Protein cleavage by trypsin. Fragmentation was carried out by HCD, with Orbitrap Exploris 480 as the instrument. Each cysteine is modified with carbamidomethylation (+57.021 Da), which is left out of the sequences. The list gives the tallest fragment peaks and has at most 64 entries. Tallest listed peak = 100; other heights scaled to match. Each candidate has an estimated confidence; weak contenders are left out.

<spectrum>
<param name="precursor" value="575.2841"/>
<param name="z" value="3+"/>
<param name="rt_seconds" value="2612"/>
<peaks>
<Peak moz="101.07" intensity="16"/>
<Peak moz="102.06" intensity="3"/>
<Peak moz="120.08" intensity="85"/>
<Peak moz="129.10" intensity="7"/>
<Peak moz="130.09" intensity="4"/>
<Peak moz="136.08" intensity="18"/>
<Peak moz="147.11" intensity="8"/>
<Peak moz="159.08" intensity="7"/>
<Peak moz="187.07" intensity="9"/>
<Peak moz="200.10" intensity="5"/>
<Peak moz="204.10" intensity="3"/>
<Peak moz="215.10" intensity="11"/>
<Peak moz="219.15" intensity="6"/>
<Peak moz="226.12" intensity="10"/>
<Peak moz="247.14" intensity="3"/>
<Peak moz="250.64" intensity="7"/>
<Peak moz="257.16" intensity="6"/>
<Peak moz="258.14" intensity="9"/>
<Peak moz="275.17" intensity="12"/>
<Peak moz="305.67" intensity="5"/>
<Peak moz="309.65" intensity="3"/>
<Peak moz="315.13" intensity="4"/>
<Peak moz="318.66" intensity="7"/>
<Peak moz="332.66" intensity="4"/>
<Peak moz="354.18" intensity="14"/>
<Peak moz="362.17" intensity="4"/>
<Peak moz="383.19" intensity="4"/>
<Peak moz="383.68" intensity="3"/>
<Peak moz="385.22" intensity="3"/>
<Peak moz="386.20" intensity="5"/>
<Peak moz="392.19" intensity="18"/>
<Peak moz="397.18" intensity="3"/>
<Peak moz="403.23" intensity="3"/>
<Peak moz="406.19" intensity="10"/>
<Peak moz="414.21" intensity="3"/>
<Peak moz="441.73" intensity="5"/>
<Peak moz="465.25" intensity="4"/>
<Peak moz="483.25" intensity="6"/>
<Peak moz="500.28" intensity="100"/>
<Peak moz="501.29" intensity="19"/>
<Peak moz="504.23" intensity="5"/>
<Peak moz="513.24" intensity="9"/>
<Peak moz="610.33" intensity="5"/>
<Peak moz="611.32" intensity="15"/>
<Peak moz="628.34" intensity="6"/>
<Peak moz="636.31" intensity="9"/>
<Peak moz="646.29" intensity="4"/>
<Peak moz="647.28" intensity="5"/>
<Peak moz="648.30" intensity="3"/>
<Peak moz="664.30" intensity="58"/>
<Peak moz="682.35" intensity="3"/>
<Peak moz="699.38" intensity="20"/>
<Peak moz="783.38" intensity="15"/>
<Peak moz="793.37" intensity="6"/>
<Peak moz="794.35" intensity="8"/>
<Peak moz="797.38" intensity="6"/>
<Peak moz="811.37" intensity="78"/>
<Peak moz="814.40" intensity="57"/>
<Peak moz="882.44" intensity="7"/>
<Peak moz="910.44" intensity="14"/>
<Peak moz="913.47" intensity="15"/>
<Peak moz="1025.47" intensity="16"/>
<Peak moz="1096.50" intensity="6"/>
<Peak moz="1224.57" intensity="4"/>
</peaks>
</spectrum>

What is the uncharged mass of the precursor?
1722.830 Da, found by subtracting 1.00728 from the m/z and multiplying the difference by 3.

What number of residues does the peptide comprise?
14 residues in total.

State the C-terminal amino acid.
K = lysine.

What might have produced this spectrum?
QRESYFVDAQPQQK, probability 0.99

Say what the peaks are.
101.07,a1+
102.06,immonium E
120.08,immonium F
129.10,y1-H2O+
130.09,y1-NH3+
136.08,immonium Y
147.11,y1+
159.08,int. DA-CO
187.07,int. DA
200.10,int. AQ
215.10,int. VD
219.15,int. FV-CO
226.12,int. QP
247.14,int. FV
250.64,y4++
257.16,y2-H2O+
258.14,y2-NH3+
275.17,y2+
315.13,int. DAQ
332.66,b5++
354.18,int. QPQ
362.17,int. FVD
385.22,y3-H2O+
386.20,y3-NH3+
397.18,b3-NH3+
403.23,y3+
406.19,b6++
414.21,b3+
483.25,y4-NH3+
500.28,y4+
504.23,b8-H2O++
513.24,b8++
611.32,y5-NH3+
628.34,y5+
636.31,a5+
646.29,b5-H2O+
647.28,b5-NH3+
664.30,b5+
682.35,y6-NH3+
699.38,y6+
783.38,a6+
793.37,b6-H2O+
794.35,b6-NH3+
797.38,y7-NH3+
811.37,b6+
814.40,y7+
882.44,a7+
910.44,b7+
913.47,y8+
1025.47,b8+
1096.50,b9+
1224.57,b10+

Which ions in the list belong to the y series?
y1, y2, y3, y4, y5, y6, y7 and y8.

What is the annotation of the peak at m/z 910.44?
The ion b7+ accounts for m/z 910.44: the first 7 residues (QRESYFV), charge 1+.

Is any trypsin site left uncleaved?
1 (after R2).

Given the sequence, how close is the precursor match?
We calculate m/z 575.2848, so the error is -1.2 ppm.